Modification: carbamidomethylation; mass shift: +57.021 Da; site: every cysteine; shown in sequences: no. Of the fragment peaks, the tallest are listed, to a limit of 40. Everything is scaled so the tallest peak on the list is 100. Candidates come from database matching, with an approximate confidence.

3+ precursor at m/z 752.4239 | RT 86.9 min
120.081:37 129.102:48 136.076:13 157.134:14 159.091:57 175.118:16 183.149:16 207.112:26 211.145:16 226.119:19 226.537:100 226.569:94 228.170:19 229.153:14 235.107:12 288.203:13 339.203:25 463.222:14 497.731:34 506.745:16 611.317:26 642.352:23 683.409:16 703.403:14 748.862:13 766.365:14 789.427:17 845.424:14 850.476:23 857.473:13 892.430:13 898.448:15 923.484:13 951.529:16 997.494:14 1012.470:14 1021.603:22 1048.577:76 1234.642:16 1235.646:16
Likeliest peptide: VKIDVQPLQWPTFLDATKR
P(correct): 90%
Next best: n/a
Calculated monoisotopic mass: 2254.2474 Da
Mass error: +1.1 ppm
Cleavages seen: 8 of 18
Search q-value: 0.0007
Protein's organism: Fervidobacterium changbaicum
Neutral mass: 2254.250 Da
Residues whose order the peaks leave open: V1-K2, I3-Q6, P7-Q9, L14-K18
Identified fragments: 120.08 F immonium | 159.09 W immonium | 175.12 y1 | 211.15 b2-NH3 | 228.17 b2 | 339.20 int. QPL | 683.41 b6 | 703.40 y6 | 850.48 y7 | 951.53 y8 | 1021.60 b9 | 1048.58 y9

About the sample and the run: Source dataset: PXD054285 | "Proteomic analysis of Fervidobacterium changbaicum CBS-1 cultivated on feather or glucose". Species of origin: Fervidobacterium changbaicum. The sample: strain: CBS-1; genome: CP026721. Proteins were proteolysed with trypsin. Spectra were acquired on Orbitrap Exploris 480.